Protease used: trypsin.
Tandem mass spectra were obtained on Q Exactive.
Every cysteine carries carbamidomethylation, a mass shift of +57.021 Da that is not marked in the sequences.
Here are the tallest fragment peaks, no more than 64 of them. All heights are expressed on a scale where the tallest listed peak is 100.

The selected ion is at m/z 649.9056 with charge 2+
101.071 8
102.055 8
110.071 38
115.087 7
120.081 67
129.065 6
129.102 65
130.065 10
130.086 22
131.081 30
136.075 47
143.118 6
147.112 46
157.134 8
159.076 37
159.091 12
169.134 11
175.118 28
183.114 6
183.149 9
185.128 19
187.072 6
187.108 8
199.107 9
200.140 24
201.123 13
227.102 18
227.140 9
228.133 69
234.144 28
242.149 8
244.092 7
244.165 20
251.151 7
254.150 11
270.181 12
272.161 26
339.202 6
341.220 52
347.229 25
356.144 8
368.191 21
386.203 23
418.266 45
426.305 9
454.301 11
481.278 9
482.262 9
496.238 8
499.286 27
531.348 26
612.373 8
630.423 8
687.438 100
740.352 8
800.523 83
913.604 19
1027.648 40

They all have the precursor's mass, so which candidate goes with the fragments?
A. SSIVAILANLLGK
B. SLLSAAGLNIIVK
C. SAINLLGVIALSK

C

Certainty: very strong
Fragment ions:
- 147.112: y1
- 234.144: y2
- 347.229: y3
- 418.266: y4
- 531.348: y5
- 630.423: y6
- 687.438: y7
- 800.523: y8
- 913.604: y9
- 1027.648: y10
- 159.076: b2
- 272.161: b3
- 386.203: b4
- 499.286: b5
- 612.373: b6
- 129.102: y1-H2O
- 130.086: y1-NH3
- 254.150: b3-H2O
- 368.191: b4-H2O
- 481.278: b5-H2O
- 482.262: b5-NH3
- 131.081: a2
- 244.165: a3
- 157.134: internal AI-CO
- 183.114: internal LS-H2O
- 185.128: internal AI
- 200.140: internal IN-CO
- 201.123: internal LS
- 228.133: internal IN
- 270.181: internal LGV
- 341.220: internal INL
- 454.301: internal INLL